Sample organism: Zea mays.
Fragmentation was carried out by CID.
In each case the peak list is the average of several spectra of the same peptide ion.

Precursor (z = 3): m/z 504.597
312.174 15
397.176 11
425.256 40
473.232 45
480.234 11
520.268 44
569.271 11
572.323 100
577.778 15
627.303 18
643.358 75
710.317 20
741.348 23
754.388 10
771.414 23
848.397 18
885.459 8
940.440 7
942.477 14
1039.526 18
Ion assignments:
mz,ion
312.174,y2
425.256,y3
572.323,y4
643.358,y5
771.414,y6
885.459,y7
942.477,y8
1039.526,y9
520.268,y9^2
577.778,y10^2
473.232,b4
627.303,b6
741.348,b7
940.440,b9
754.388,y6-17
569.271,y10-17^2
397.176,int. PGNQ
480.234,int. PLDPG
Candidate: FPLDPGNQAFLHR (secure, 99%)
Elemental formula: C70H102N20O18